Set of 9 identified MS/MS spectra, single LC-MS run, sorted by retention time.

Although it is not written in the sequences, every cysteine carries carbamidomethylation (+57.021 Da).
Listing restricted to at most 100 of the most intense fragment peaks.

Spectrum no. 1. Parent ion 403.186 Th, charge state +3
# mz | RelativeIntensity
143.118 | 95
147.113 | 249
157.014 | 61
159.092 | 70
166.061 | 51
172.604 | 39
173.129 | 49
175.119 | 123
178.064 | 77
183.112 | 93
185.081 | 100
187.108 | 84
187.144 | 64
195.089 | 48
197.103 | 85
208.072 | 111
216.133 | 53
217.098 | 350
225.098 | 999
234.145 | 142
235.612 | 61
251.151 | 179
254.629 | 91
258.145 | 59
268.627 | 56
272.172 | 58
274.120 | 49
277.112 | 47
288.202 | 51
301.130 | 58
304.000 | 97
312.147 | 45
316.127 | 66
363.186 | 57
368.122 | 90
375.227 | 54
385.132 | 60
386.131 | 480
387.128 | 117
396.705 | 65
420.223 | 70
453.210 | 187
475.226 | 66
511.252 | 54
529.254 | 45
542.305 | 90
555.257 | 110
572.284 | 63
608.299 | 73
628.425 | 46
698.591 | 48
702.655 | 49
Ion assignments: y1 (147.113), b4 (453.210), b2 (251.151), y2 (234.145), y5 (608.299), y3 (420.223), W immonium (159.092), y2-H2O (216.133)
What it could be:
1) LHSDM(ox)STWSK (confidence 0.99)

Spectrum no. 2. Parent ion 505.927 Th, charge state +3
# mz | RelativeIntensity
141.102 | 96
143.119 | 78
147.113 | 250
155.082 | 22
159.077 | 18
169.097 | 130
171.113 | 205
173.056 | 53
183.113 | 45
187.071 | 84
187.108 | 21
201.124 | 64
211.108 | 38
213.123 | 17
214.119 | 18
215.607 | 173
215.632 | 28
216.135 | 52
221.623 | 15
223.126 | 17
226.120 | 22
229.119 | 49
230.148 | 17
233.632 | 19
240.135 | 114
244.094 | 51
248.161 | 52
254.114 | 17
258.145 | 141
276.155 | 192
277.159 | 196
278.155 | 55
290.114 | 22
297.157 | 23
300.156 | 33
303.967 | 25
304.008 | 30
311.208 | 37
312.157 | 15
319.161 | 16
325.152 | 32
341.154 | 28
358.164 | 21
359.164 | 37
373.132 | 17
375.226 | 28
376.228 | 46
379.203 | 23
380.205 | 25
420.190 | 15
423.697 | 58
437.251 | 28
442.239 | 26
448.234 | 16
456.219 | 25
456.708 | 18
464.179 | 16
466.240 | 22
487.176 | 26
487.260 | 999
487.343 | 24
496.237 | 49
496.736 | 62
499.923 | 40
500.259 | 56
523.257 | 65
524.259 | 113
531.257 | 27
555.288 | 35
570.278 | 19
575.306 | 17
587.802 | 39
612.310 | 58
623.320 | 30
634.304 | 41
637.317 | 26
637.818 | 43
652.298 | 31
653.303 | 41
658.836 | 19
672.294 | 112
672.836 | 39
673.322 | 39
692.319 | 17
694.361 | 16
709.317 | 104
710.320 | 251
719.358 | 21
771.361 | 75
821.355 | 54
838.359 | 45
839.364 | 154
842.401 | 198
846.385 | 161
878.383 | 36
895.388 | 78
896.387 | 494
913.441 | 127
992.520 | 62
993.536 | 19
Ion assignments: y1 (147.113), y8 (846.385), y8++ (423.697), precursor-H2O+++ 13C (500.259), y2 (248.161), y6 (634.304), precursor-H2O+++ (499.923), y11++ (587.802), b4-NH3 (325.152), y12++ (623.320), b5-H2O (437.251), y10++ (531.257), y13++ (658.836), y2-H2O (230.148), b3-NH3 (254.114), y14++ (694.361)
What it could be:
1) QAAALSKPDGEEATK (confidence 0.90)

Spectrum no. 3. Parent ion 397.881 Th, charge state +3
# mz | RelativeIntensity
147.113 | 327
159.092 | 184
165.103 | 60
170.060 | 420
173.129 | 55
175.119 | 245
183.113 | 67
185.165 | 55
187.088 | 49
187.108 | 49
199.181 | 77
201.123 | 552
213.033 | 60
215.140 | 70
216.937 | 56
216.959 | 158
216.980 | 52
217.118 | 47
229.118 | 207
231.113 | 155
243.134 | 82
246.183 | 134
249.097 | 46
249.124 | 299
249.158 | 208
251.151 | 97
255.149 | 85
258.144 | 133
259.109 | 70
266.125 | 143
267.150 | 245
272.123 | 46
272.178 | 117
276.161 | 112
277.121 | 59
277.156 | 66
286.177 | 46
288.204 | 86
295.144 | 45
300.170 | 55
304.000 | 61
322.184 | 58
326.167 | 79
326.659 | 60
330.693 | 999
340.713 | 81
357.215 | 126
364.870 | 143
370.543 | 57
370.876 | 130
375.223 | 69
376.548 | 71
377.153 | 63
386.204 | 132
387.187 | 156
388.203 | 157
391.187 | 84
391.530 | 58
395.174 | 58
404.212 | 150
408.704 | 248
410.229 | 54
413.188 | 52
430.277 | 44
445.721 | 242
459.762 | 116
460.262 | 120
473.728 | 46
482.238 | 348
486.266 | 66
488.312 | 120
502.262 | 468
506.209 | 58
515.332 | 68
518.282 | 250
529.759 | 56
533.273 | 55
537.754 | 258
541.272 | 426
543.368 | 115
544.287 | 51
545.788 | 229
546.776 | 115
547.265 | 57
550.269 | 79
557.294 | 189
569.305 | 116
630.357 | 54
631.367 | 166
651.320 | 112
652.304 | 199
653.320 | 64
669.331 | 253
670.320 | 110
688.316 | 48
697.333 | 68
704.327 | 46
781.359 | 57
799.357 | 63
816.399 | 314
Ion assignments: y1 (147.113), b5 (557.294), y2 (246.183), y3-H2O (357.215), y4 (488.312), precursor-CH4SO+++ (376.548), y3 (375.223), b8++ (473.728), b6 (704.327)
What it could be:
1) KLEADM(ox)LEVK (confidence 0.90)
Probably mixed in: VEFFQHQEK (3+, m/z 397.86): b2 (229.118), y3 (404.212), y4 (541.272), y5 (669.331), y6 (816.399)

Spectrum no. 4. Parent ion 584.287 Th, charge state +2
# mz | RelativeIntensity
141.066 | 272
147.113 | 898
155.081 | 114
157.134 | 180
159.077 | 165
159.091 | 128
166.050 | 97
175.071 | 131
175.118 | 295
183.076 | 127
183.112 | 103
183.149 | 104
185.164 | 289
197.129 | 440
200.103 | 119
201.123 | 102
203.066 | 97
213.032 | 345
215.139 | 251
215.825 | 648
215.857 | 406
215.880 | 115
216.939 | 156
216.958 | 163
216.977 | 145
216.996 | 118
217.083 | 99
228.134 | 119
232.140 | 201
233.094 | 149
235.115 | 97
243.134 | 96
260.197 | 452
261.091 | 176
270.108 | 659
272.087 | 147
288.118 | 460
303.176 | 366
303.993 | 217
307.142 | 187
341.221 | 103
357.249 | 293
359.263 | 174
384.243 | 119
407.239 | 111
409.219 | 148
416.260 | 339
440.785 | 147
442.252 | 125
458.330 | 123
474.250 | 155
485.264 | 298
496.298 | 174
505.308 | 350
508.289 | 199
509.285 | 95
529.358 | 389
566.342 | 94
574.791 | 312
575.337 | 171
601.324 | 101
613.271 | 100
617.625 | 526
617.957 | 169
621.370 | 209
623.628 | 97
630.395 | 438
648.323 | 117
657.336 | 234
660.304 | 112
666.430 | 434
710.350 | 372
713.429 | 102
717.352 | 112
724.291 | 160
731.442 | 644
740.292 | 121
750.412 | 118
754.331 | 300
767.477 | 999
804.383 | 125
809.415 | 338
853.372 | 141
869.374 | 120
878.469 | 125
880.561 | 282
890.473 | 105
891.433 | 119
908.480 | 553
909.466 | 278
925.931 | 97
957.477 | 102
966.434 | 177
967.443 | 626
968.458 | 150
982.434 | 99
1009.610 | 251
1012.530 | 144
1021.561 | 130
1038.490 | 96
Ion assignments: y7 (731.442), y6 (630.395), y3 (303.176), y4 (416.260), y1 (175.118), y2 (232.140), y9-H2O++ (474.250), b3-H2O (272.087), a2 (175.071), y8 (878.469), y7-H2O (713.429), b2 (203.066)
What it could be:
1) DSSM(ox)TTLLAGR (confidence 0.90)
Probably mixed in: GTEITHAVVIK (2+, m/z 584.34): y1 (147.113), b2 (159.077), y2 (260.197), b3 (288.118), y3 (359.263), y4 (458.330), y6 (666.430), b7 (710.350), y7 (767.477), b8 (809.415), y8 (880.561), b9 (908.480), b10 (1021.561)

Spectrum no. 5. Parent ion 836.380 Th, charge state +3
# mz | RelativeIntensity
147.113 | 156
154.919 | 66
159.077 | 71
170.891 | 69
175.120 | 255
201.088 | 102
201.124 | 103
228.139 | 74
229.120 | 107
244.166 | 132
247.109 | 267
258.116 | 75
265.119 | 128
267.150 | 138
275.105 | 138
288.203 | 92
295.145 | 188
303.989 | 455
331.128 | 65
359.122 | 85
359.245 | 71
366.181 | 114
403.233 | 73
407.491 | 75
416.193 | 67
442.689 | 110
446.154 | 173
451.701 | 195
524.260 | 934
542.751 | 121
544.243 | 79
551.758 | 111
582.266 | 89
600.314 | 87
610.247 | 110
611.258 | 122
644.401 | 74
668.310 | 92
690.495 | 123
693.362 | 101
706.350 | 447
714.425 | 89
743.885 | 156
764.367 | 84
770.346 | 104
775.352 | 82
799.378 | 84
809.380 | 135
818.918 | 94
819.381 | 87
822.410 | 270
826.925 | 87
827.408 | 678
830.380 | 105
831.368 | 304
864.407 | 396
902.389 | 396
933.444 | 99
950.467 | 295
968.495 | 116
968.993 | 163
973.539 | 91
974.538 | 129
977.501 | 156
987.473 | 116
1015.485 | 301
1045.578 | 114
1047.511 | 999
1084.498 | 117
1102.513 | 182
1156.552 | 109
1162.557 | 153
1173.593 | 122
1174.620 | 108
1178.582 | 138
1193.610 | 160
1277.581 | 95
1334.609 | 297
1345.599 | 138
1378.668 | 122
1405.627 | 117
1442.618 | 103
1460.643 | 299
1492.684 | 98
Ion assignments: y9 (1047.511), y9++ (524.260), b8 (902.389), b7 (831.368), b9 (1015.485), b14 (1460.643), y12 (1334.609), y8 (950.467), y6 (822.410), y1 (175.120), b8++ (451.701), b10 (1102.513), y10 (1162.557), b13 (1345.599), b10-H2O++ (542.751), b10-H2O (1084.498), y13 (1405.627), b10++ (551.758), b8-H2O++ (442.689), precursor-H2O+++ (830.380), b15-H2O++ (770.346), b14-H2O (1442.618), internal-LS (201.124), internal-EA (201.088), y5 (693.362), y8-NH3 (933.444), y14 (1492.684), y11 (1277.581), y2 (288.203), internal-AGDD (359.122), b4 (544.243), internal-GT (159.077), internal-SAGD (331.128)
What it could be:
1) EREEGTEALSAGDDPGAEEEFLR (confidence 0.99)

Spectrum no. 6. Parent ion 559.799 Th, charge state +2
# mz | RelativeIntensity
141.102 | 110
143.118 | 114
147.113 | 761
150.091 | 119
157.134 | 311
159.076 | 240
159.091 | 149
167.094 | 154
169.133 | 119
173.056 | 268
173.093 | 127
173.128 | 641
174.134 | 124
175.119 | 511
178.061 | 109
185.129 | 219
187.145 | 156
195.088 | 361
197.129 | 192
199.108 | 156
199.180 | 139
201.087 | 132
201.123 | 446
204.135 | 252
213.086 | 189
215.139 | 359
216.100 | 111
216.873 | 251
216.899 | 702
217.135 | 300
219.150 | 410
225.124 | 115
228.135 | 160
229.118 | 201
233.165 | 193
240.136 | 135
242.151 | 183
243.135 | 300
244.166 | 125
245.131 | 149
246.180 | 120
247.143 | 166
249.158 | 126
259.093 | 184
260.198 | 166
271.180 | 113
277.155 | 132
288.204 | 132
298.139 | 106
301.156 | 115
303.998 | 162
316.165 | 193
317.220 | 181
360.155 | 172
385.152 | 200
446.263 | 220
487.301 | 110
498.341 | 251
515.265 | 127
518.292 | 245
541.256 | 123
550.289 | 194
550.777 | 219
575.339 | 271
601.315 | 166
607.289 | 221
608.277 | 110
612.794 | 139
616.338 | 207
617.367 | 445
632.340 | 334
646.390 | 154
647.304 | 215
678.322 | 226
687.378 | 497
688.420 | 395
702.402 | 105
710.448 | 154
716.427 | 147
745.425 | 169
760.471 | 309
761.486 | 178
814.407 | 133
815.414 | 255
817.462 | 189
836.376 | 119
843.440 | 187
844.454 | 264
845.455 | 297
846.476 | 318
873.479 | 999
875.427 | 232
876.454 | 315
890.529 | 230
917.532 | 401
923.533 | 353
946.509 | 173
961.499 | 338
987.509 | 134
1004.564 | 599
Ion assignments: y1 (175.119), y5 (617.367), a2 (215.139), y7 (876.454), b2 (243.135), y4 (518.292), b3-H2O (385.152), y6 (716.427), y2 (288.204), b2-H2O (225.124), y2-NH3 (271.180)
What it could be:
1) ELCVVTELR (confidence 0.90)

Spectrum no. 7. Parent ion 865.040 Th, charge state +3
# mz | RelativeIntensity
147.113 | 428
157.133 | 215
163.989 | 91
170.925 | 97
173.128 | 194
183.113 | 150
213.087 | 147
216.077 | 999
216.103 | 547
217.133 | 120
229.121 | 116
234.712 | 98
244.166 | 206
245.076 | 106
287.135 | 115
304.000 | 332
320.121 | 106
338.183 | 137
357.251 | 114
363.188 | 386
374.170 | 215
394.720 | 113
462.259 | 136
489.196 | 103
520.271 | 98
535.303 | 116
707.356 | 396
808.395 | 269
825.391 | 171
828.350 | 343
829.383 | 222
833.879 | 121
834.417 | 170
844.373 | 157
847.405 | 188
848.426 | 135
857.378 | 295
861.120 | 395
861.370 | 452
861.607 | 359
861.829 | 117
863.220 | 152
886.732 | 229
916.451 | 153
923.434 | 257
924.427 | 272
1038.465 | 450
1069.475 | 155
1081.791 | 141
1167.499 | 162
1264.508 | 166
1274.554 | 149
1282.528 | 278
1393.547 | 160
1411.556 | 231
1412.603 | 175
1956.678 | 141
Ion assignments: y10 (1038.465), y1 (147.113), y7 (707.356), y3 (363.188), y15++ (828.350), y12 (1282.528), y9 (923.434), y13 (1411.556), b4 (374.170), y12-H2O (1264.508), y11 (1167.499), y13-H2O (1393.547), y4 (462.259), b3 (287.135), internal-PFED (489.196)
What it could be:
1) SAQSLSSYNPFEDEDDTGSTVSEK (confidence 0.99)

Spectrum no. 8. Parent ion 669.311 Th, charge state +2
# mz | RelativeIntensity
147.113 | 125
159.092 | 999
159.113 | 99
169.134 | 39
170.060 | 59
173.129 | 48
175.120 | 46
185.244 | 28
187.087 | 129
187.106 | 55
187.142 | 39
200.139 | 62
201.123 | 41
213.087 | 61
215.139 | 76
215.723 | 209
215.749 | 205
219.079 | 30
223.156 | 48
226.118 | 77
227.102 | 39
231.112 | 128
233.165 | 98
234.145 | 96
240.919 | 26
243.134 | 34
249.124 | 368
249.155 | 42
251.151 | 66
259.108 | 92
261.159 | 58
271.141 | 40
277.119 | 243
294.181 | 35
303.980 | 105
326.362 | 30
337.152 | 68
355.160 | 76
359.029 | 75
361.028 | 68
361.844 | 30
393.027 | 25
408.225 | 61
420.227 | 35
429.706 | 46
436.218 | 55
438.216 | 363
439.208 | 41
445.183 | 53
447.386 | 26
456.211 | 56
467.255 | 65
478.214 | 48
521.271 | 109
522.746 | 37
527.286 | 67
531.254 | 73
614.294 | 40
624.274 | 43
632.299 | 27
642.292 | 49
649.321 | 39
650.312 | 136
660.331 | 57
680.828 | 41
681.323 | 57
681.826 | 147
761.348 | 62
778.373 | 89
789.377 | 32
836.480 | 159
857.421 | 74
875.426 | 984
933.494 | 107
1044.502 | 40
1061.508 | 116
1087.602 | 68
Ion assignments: W immonium (159.092), y7 (875.426), a2 (249.124), y7++ (438.216), b2 (277.119), y5 (650.312), y1 (147.113), y8 (1061.508), y4 (521.271), y2 (234.145), b2-H2O (259.108), y6 (778.373), internal-PQ (226.118), internal-PQE (355.160), y7-H2O (857.421), y8++ (531.254), internal-PQE-H2O (337.152), y6-NH3 (761.348), internal-PQET (456.211), b3-H2O (445.183), internal-PQETW (642.292), y7-NH3++ (429.706), y8-NH3++ (522.746), y3 (420.227), y5-H2O (632.299)
What it could be:
1) EFWPQETWSK (confidence 0.99)

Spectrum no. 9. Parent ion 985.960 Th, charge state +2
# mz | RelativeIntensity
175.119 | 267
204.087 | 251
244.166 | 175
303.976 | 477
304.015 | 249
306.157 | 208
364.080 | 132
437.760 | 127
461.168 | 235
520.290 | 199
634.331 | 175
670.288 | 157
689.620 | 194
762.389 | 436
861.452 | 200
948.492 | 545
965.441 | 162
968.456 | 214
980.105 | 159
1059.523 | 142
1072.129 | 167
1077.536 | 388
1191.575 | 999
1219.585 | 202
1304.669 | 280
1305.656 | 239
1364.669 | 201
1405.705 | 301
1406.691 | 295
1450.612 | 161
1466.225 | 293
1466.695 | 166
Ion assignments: y10 (1191.575), y8 (948.492), y6 (762.389), y9 (1077.536), y12 (1405.705), y11 (1304.669), y1 (175.119), b4-H2O (461.168), y2 (306.157), y7 (861.452), y4 (520.290), y5 (634.331), y9-H2O (1059.523)
What it could be:
1) EFDSSTLNESVQNTIMR (confidence 0.99)

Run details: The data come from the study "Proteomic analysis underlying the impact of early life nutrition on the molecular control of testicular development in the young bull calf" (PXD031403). This one is from Bos taurus. Proteins were digested with trypsin. Instrument and fragmentation method: Q Exactive, HCD.